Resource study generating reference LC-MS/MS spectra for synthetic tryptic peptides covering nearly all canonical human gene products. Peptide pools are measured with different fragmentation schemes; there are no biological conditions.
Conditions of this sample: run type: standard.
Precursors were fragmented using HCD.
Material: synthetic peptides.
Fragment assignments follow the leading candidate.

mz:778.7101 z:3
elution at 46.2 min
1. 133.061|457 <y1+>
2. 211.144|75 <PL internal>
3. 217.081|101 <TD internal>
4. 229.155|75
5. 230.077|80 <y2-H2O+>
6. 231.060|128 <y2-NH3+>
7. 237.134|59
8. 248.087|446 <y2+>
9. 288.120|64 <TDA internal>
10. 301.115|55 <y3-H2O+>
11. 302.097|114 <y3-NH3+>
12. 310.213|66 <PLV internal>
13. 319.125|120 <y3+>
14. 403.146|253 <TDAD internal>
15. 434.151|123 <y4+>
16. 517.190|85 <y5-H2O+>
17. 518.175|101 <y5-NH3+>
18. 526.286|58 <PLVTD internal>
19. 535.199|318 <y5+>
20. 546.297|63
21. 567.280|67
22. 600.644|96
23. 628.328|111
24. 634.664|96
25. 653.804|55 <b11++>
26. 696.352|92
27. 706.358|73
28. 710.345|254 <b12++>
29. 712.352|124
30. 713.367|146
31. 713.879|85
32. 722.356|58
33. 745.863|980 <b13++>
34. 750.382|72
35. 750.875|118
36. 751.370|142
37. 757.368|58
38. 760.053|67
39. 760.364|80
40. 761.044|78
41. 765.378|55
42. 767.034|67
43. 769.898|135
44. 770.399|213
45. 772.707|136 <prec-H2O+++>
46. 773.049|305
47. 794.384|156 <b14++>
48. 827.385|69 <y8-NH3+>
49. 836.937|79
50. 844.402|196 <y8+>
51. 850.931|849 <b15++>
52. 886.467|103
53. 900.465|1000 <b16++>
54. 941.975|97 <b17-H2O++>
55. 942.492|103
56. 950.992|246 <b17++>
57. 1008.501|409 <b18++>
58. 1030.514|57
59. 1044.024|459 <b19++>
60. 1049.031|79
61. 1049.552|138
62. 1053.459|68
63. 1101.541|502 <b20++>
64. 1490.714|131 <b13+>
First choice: GWSFGIRHSDYLAPLVTDADN
Reliability: 98%
Chemical formula: C105H152N28O33; Calculated monoisotopic mass: 2333.1077 Da; Precursor mass error: +0.3 ppm; Bonds covered: 10 of 20; Order not fixed by the main ion series: G1-Y11